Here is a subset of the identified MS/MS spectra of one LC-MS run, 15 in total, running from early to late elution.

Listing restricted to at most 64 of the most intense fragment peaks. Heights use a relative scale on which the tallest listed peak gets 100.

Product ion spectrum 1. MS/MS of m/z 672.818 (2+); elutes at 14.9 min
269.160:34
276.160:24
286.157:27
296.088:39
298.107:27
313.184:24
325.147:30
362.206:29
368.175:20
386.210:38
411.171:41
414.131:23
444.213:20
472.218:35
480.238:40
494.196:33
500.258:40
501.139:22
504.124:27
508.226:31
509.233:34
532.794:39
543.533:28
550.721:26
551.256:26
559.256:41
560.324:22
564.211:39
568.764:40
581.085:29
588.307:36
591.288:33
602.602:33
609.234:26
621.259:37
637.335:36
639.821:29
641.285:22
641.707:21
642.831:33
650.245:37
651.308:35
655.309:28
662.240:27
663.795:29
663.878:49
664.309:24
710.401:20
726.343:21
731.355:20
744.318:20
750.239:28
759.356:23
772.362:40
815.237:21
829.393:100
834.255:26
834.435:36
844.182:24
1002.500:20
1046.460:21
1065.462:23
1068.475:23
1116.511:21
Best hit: LDASEGGGGTNPGGR
Estimated probability: 0.90
Share of listed intensity explained: 16%; From protein: Protocadherin-7 (PCDH7, O60245); Order not fixed by the main ion series: L1-D2, A3-E5, P12-R15
What each peak is:
- y4+, 386.210
- y5+, 500.258
- p-H2O++, 663.795
- p-NH3++, 664.309
- b9+, 744.318
- y9+, 772.362
- y10+, 829.393
- y13+, 1116.511

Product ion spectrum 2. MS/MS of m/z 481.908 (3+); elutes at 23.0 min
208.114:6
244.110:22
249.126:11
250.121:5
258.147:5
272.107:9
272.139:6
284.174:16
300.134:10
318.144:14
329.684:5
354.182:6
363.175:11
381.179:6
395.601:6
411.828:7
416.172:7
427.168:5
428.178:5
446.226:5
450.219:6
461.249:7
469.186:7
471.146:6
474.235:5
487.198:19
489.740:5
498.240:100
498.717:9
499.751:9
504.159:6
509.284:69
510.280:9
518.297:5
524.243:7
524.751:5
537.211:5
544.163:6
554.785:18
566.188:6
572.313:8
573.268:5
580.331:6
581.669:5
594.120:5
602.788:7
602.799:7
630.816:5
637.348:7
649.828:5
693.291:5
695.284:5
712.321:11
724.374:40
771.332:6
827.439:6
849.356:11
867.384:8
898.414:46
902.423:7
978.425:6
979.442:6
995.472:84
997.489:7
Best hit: FTSIPC[Propionamide]SQPQHK
Estimated probability: 0.99
Share of listed intensity explained: 59%; From protein: Rho GTPase-activating protein 35 (ARHGAP35, Q9NRY4); Order not fixed by the main ion series: F1-T2, P9-Q10, H11-K12
What each peak is:
- int. PC[Propionamide]-CO, 244.110
- b2+, 249.126
- int. PC[Propionamide], 272.107
- y2+, 284.174
- b3-H2O+, 318.144
- y6-NH3++, 354.182
- int. PC[Propionamide]SQ, 487.198
- y8++, 498.240
- y4+, 509.284
- y9++, 554.785
- y5+, 637.348
- y6+, 724.374
- y7+, 898.414
- y8+, 995.472

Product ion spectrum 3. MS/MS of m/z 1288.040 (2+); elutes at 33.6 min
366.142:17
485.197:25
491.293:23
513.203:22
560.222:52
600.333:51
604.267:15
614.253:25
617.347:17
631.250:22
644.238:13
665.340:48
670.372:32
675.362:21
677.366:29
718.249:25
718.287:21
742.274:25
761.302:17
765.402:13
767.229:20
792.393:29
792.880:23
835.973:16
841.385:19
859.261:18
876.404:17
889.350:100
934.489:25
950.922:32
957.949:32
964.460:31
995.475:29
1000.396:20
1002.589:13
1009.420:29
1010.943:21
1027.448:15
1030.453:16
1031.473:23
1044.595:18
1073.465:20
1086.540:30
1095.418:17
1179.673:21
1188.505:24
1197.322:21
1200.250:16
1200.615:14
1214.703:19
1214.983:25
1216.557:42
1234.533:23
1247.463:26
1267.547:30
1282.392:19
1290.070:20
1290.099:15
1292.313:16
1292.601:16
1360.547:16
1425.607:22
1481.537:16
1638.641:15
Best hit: AETEEAEEPEEDGEEHVC[Propionamide]VSASK
Estimated probability: 0.90
Share of listed intensity explained: 19%; From protein: Microtubule-associated protein 1B (MAP1B, P46821); Order not fixed by the main ion series: A1-E5, P9-D12, G13-V17, C18-S22
What each peak is:
- b5+, 560.222
- b6+, 631.250
- y6+, 665.340
- b8+, 889.350
- b22++, 1214.983
- y11+, 1216.557

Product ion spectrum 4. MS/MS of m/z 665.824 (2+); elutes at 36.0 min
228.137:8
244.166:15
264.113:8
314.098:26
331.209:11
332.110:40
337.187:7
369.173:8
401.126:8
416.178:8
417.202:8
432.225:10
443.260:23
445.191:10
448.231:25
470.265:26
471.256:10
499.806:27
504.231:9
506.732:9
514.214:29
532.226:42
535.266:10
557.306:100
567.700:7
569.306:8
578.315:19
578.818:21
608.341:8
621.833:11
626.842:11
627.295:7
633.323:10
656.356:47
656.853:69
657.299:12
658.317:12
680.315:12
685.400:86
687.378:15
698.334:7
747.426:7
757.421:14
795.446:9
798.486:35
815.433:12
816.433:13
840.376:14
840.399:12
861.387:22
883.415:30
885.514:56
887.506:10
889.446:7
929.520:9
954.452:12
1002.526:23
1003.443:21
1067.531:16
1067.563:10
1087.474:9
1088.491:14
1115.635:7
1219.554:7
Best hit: VEESSEISPEPK
Estimated probability: 0.90
Share of listed intensity explained: 15%; From protein: Ubiquitin carboxyl-terminal hydrolase 1 (USP1, O94782); Order not fixed by the main ion series: V1-S4, E6-S8, P9-E10, P11-K12
What each peak is:
- y2+, 244.166
- a4+, 417.202
- b4+, 445.191
- y4+, 470.265
- a5+, 504.231
- b5-H2O+, 514.214
- b5+, 532.226
- p-NH3++, 657.299
- b8+, 861.387
- b10+, 1087.474
Looks chimeric with: DTDISIKPEGVR (2+, m/z 665.36): y3+ 331.209, b3+ 332.110, y5+ 557.306, y6+ 685.400, y7+ 798.486, y8+ 885.514

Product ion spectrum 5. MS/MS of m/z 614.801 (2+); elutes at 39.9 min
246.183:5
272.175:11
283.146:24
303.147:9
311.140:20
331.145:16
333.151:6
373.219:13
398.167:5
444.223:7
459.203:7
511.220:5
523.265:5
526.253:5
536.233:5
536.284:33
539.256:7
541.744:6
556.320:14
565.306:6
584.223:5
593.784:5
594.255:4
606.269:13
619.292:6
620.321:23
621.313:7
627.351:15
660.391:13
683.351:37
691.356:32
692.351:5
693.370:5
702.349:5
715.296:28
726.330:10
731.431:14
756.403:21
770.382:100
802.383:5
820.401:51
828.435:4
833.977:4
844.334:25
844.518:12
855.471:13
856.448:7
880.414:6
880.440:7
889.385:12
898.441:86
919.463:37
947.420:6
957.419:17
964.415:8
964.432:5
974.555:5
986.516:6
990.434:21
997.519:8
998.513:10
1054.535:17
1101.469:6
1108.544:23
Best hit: C[Propionamide]GVQSFYTPR
Estimated probability: 0.90
Share of listed intensity explained: 39%; From protein: Centromere protein V (CENPV, Q7Z7K6); Order not fixed by the main ion series: P9-R10
What each peak is:
- y2+, 272.175
- a3+, 303.147
- b3+, 331.145
- y3+, 373.219
- b4+, 459.203
- y4+, 536.284
- p-NH3++, 606.269
- y5+, 683.351
- y6+, 770.382
- y7-H2O+, 880.440
- y7+, 898.441
- b8+, 957.419
- y8+, 997.519
- y9+, 1054.535

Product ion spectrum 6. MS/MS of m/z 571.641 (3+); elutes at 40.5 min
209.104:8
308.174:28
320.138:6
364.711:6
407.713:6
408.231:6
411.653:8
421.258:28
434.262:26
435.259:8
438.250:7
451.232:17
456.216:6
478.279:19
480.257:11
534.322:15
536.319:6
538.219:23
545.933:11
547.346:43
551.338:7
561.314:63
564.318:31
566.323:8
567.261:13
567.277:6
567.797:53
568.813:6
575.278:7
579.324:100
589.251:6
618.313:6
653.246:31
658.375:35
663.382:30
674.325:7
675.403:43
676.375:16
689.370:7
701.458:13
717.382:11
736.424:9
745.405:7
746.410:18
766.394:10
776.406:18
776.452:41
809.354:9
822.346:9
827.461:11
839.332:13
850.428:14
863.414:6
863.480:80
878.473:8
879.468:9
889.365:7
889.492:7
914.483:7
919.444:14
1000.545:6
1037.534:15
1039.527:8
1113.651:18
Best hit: AHVIGTPC[Propionamide]STQISSLK
Estimated probability: 0.99
Share of listed intensity explained: 56%; From protein: Oligodendrocyte-myelin glycoprotein (OMG, P23515); Order not fixed by the main ion series: A1-H2, S13-K16
What each peak is:
- b2+, 209.104
- b3+, 308.174
- b4+, 421.258
- y4+, 434.262
- b5+, 478.279
- y5+, 547.346
- b6-H2O+, 561.314
- y10++, 567.797
- b11-NH3++, 575.278
- b6+, 579.324
- y11++, 618.313
- b7-H2O+, 658.375
- y6+, 675.403
- b7+, 676.375
- y7+, 776.452
- b8+, 850.428
- y8+, 863.480
- b9-H2O+, 919.444
- y9+, 1037.534

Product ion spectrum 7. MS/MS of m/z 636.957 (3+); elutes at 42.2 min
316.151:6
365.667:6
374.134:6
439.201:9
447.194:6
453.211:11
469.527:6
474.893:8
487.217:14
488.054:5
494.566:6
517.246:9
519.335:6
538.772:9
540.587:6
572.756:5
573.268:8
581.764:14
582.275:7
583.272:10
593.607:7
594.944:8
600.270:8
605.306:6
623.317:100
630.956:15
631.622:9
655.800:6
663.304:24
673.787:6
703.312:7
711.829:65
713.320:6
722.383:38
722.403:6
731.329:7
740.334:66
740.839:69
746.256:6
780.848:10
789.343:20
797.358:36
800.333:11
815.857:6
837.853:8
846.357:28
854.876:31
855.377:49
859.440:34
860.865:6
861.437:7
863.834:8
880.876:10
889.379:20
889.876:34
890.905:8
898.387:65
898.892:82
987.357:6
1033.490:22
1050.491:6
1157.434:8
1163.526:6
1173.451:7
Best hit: ISDNGPYEC[Propionamide]HVGIYDR
Estimated probability: 0.99
Share of listed intensity explained: 75%; From protein: Immunoglobulin superfamily member 21 (IGSF21, Q96ID5); Order not fixed by the main ion series: G12-I13, Y14-R16
What each peak is:
- b3+, 316.151
- int. SDNG, 374.134
- y3+, 453.211
- b5+, 487.217
- y8++, 517.246
- y9-H2O++, 572.756
- y9++, 581.764
- y5-H2O+, 605.306
- y5+, 623.317
- p-H2O+++, 630.956
- y10++, 663.304
- y11-NH3++, 703.312
- y11++, 711.829
- y6+, 722.383
- y12-H2O++, 731.329
- y12++, 740.334
- y12++ 13C, 740.839
- y13++, 797.358
- y14-NH3++, 846.357
- y14++, 854.876
- y14++ 13C, 855.377
- y7+, 859.440
- y15-H2O++, 889.379
- y15-NH3++, 889.876
- y15++, 898.387
- y15++ 13C, 898.892
- y8+, 1033.490

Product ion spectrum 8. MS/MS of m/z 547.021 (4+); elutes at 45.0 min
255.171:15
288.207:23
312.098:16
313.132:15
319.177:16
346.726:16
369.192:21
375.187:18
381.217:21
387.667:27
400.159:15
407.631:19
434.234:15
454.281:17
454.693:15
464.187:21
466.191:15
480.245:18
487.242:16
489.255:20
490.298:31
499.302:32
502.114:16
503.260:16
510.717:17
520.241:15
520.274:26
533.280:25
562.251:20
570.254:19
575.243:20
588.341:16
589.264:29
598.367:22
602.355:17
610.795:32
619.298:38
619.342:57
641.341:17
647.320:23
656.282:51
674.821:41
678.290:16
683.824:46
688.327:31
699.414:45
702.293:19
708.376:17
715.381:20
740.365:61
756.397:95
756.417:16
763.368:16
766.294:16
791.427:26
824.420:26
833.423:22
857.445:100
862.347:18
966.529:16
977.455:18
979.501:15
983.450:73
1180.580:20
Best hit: LDQYSVLEGDAHTHETTLR
Estimated probability: 0.99
Share of listed intensity explained: 41%; From protein: Nesprin-1 (SYNE1, Q8NF91); Order not fixed by the main ion series: L1-Y4, S5-V6, A11-H12, L18-R19
What each peak is:
- y2+, 288.207
- y4+, 490.298
- b4+, 520.241
- y9++, 533.280
- b5-H2O+, 589.264
- y11-NH3++, 610.795
- y11++, 619.298
- y5+, 619.342
- y12-H2O++, 674.821
- y12++, 683.824
- b6-H2O+, 688.327
- y13++, 740.365
- y6+, 756.397
- y15-H2O++, 824.420
- y15++, 833.423
- y7+, 857.445
- y10+, 1180.580

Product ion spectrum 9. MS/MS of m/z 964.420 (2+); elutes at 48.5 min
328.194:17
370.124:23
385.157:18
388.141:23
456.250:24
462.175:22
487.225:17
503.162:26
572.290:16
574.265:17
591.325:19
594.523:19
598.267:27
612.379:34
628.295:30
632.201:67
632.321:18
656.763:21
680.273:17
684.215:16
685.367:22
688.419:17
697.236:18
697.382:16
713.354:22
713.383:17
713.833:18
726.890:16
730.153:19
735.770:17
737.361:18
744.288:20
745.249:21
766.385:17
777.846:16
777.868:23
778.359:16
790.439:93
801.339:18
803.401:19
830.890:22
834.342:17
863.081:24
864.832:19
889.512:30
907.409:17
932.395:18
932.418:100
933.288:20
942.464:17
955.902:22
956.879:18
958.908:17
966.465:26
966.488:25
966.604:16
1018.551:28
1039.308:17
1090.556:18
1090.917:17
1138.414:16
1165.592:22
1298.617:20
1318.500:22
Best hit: DEEEEMM[Oxidation]EVSLDATKR
Estimated probability: 0.85
Other candidates: none of these (confidence 0.15)
Share of listed intensity explained: 31%; From protein: Tenascin-R (TNR, Q92752); Order not fixed by the main ion series: D1-E3, S10-R16
What each peak is:
- b4+, 503.162
- b5+, 632.201
- b6-H2O+, 745.249
- y13++, 777.868
- y7+, 790.439
- y8+, 889.512
- p-CH4SO++, 932.418
- p-NH3++, 955.902
- y9+, 1018.551
- b8+, 1039.308
- b9+, 1138.414
- y10+, 1165.592

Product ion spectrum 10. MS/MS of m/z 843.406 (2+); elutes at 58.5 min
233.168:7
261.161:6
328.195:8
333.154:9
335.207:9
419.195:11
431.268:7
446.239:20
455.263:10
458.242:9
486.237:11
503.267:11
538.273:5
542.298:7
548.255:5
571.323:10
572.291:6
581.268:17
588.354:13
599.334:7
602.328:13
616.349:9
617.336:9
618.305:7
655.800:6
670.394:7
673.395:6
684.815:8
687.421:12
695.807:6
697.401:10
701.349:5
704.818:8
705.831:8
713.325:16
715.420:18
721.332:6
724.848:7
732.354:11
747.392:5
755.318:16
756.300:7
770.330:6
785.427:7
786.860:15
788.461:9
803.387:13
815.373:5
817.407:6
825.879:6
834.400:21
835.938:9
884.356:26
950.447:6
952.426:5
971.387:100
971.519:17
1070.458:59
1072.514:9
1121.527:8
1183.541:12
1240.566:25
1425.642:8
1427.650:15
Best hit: LFGQGLVSEC[Propionamide]NYER
Estimated probability: 0.99
Share of listed intensity explained: 60%; From protein: Cholesterol 24-hydroxylase (CYP46A1, Q9Y6A2); Order not fixed by the main ion series: N11-R14
What each peak is:
- a2+, 233.168
- b2+, 261.161
- int. FGQ, 333.154
- b4+, 446.239
- b5-NH3+, 486.237
- b5+, 503.267
- y4+, 581.268
- a6+, 588.354
- b6+, 616.349
- y11++, 684.815
- a7+, 687.421
- b7-H2O+, 697.401
- y12-NH3++, 704.818
- y12++, 713.325
- b7+, 715.420
- y5+, 755.318
- b8-NH3+, 785.427
- y13++, 786.860
- p-H2O++, 834.400
- y6+, 884.356
- y7+, 971.387
- y8+, 1070.458
- y9+, 1183.541
- y10+, 1240.566
- y12+, 1425.642

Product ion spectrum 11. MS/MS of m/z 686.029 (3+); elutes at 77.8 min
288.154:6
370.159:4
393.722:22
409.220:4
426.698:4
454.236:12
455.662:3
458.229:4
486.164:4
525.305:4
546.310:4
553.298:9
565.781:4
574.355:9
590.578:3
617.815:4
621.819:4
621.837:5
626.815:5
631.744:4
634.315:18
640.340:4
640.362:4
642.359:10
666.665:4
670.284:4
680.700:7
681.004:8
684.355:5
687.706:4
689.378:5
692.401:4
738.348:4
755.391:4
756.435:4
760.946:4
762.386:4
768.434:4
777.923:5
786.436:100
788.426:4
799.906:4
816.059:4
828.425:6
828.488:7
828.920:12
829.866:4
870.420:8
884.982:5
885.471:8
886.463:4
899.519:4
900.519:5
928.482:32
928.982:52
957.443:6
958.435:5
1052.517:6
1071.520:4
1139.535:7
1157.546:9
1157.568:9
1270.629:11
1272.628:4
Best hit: SLSLGGHVGFDSLPDQLVSK
Estimated probability: 0.90
Share of listed intensity explained: 58%; From protein: Septin-8 (SEPTIN8, Q92599); Order not fixed by the main ion series: S1-L2, G6-S12, Q16-K20
What each peak is:
- b3+, 288.154
- y7++, 393.722
- int. PDQLV, 553.298
- y5+, 574.355
- b13-H2O++, 626.815
- b14++, 684.355
- y6+, 689.378
- y14-H2O++, 762.386
- y7-H2O+, 768.434
- y7+, 786.436
- y15++, 799.906
- y16++, 828.425
- y16++ 13C, 828.920
- y17++, 884.982
- y8+, 899.519
- y18++, 928.482
- y18++ 13C, 928.982
- b11-H2O+, 1052.517
- b12-H2O+, 1139.535
- b12+, 1157.568
- b13+, 1270.629

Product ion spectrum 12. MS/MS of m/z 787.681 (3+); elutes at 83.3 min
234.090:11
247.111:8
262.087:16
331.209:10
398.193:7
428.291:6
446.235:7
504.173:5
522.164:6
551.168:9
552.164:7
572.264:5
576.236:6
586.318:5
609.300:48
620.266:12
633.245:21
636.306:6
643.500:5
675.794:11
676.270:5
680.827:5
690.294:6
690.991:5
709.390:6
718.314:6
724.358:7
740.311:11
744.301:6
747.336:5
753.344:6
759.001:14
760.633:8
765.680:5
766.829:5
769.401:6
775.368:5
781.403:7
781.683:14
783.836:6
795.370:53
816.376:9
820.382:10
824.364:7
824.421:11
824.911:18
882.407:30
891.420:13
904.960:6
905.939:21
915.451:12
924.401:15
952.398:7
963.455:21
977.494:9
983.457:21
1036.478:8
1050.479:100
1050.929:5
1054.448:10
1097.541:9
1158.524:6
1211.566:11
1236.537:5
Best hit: SC[Propionamide]C[Propionamide]DYSLHVDITSWYDGVR
Estimated probability: 0.99
Share of listed intensity explained: 57%; From protein: Dihydropyrimidinase-related protein 1 (CRMP1, Q14194); Order not fixed by the main ion series: S1-C2, S6-L7, H8-V9, G17-R19
What each peak is:
- a2+, 234.090
- b2+, 262.087
- y3+, 331.209
- y6++, 398.193
- y4+, 446.235
- b4+, 551.168
- y5+, 609.300
- b10++, 633.245
- y12++, 724.358
- b12++, 740.311
- p-H2O+++, 781.683
- b13++, 783.836
- y6+, 795.370
- y14++, 824.421
- y7+, 882.407
- y15++, 905.939
- y16++, 963.455
- y8+, 983.457
- y17++, 1050.479
- y10+, 1211.566

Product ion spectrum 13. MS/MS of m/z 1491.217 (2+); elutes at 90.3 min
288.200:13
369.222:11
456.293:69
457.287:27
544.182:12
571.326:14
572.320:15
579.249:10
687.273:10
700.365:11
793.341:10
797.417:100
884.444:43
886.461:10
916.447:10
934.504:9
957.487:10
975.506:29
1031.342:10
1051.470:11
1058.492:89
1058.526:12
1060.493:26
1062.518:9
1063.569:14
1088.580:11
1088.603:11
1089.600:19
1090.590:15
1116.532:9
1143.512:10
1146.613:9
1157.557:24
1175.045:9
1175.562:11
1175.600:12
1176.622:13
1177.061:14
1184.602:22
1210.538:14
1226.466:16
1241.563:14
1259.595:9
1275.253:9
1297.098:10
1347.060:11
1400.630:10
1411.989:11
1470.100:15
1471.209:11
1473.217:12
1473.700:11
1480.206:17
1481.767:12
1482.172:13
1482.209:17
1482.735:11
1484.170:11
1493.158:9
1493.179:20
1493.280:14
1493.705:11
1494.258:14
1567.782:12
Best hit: ILYLEDLDLSSSESGTTVC[Propionamide]SPEDPALR
Estimated probability: 0.90
Share of listed intensity explained: 43%; From protein: Protein FAM171B (FAM171B, Q6P995); Order not fixed by the main ion series: I1-E5, D6-D8, S11-T17, P24-A25, L26-R27
What each peak is:
- y2+, 288.200
- y4+, 456.293
- y5+, 571.326
- y6+, 700.365
- y7+, 797.417
- y8+, 884.444
- b8-H2O+, 957.487
- b8+, 975.506
- y9+, 1058.492
- b9+, 1088.580
- y10+, 1157.557
- y22++, 1175.562
- b10+, 1175.600
- y11-NH3+, 1241.563
- p-H2O++, 1482.209

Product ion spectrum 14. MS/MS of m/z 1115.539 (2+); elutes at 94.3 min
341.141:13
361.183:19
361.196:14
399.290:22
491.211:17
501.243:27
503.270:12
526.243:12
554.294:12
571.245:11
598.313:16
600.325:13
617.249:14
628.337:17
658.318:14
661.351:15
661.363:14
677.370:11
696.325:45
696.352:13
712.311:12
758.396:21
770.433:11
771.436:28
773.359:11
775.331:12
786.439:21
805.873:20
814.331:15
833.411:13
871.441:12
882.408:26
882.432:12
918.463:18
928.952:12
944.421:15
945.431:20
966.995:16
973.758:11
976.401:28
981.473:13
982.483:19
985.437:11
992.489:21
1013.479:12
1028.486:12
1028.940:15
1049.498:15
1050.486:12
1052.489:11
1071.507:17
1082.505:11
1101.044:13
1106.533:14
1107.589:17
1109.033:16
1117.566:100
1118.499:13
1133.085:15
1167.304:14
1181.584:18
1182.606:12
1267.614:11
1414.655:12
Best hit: YVVTGGEDDLVTVWSFTEGR
Estimated probability: 0.90
Share of listed intensity explained: 15%; From protein: Dystrophia myotonica WD repeat-containing protein (DMWD, Q09019); Order not fixed by the main ion series: Y1-L10, V11-T12, S15-T17, E18-R20
What each peak is:
- y3+, 361.183
- y6+, 696.325
- y12-H2O++, 696.352
- y7+, 882.408
- y8+, 981.473
- b10+, 1049.498
- p-H2O++, 1106.533
- y10+, 1181.584

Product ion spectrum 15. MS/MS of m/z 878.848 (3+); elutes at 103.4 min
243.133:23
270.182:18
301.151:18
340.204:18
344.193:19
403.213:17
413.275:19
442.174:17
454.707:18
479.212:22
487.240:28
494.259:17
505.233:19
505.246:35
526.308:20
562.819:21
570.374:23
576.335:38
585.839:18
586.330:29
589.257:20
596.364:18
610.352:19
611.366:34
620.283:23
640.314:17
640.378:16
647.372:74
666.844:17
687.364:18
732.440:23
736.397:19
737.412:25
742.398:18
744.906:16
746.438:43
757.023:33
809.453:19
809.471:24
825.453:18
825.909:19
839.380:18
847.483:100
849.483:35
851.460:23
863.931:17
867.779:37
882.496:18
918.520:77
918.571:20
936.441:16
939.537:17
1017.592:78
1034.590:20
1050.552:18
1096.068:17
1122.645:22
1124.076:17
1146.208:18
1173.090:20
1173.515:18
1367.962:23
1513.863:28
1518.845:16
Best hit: LSTGPALVAAGLAPAEVVVATVASSGVVK
Estimated probability: 0.90
Share of listed intensity explained: 30%; From protein: Myocardin-related transcription factor A (MRTFA, Q969V6); Order not fixed by the main ion series: L1-A13, P14-V17, S24-K29
What each peak is:
- int. VVA, 270.182
- y6+, 576.335
- y7+, 647.372
- y8+, 746.438
- y9+, 847.483
- y10+, 918.520
- y21-H2O++, 939.537
- y11+, 1017.592
- b13+, 1122.645
- b17+, 1518.845

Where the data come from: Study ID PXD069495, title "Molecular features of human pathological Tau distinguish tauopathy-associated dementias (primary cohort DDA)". Derived from Homo sapiens. Sample details: material: cerebral cortex; clinical group: chronic traumatic encephalopathy; extract: sarkosyl-insoluble fraction. Protease used: trypsin. Recorded on timsTOF Pro.